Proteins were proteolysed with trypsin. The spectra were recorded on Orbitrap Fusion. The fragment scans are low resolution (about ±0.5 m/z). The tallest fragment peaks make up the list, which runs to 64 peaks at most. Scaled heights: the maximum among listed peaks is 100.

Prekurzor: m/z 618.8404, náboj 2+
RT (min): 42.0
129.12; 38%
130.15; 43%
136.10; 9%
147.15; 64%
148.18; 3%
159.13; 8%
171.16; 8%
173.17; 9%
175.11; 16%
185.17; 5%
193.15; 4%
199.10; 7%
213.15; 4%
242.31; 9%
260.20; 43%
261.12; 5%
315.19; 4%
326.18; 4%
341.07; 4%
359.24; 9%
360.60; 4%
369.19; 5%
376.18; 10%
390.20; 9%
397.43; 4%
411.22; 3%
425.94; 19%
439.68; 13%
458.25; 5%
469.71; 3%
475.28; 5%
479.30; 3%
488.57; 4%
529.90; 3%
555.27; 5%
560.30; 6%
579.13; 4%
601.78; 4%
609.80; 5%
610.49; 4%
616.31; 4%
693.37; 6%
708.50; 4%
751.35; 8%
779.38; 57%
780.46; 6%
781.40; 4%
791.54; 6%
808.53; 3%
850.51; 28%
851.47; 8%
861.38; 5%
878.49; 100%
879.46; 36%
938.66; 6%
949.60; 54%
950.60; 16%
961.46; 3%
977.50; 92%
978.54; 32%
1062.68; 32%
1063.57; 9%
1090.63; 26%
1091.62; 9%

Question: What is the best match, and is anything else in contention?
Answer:
#1 WRDYSAVVIK (prob. 0.99)

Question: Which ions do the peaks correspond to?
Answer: 878.49 [b7], 977.50 [b8], 147.15 [y1], 779.38 [b6 or y7], 260.20 [y2], 130.15 [y1-NH3], 129.12 [y1-H2O], 879.46 [b7 M+1], 978.54 [b8 M+1], 850.51 [a7], 1090.63 [b9], 439.68 [b7++], 390.20 [y7++ or b6++], 1091.62 [b9 M+1], 242.31 [y2-H2O], 136.10 [imm(Y)], 359.24 [y3], 751.35 [a6], 458.25 [b3], 861.38 [b7-NH3], 315.19 [a2], 326.18 [b2-NH3]

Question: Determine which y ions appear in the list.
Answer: y1, y2 and y3.

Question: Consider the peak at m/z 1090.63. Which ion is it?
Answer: The peak at m/z 1090.63 is b9: the first 9 residues (WRDYSAVVI), charge 1+.

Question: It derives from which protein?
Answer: PgPepO oligopeptidase Metallo peptidase MEROPS family M13 (MSMEI_0227, I7FCS2), residues 409 to 418.

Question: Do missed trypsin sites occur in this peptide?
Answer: Count: 1. Location: after R2.